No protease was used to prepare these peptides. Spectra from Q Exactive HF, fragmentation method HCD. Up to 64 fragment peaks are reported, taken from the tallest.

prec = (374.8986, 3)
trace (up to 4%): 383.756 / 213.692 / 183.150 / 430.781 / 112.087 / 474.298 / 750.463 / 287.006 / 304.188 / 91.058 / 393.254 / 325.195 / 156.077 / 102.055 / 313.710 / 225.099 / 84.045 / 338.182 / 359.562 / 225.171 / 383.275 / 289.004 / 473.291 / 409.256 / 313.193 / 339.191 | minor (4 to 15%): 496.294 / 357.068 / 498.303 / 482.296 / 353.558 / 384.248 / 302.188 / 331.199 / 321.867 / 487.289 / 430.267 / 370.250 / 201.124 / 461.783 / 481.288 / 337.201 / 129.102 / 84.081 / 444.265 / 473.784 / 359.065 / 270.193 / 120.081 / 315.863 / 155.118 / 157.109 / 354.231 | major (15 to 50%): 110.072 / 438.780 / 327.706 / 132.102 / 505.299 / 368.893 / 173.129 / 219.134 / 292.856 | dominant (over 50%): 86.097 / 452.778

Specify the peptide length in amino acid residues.
9 amino acid residues.

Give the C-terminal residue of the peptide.
Leucine or isoleucine (L/I).

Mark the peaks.
132.10 y1, 219.13 y2, 313.19 y5^2+, 270.19 b2, 383.28 b3, 498.30 b4, 327.71 b5^2+, 384.25 b6^2+, 452.78 b7^2+, 496.29 b8^2+, 201.12 y2-H2O, 338.18 y3-H2O, 304.19 y5-H2O^2+, 750.46 b6-NH3, 444.27 b7-NH3^2+, 487.29 b8-H2O^2+, 368.89 precursor-H2O^3+, 225.10 int HS, 86.10 immonium L/I, 110.07 immonium H, 112.09 immonium R-NH3

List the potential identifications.
RLLDRIHSI
Match probability: 0.99

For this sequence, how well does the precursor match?
Against the calculated m/z of 374.8963, the error is +6.3 ppm.

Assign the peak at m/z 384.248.
m/z 384.248 is due to b6^2+, that is, the first 6 residues (RLLDRI), charge 2+.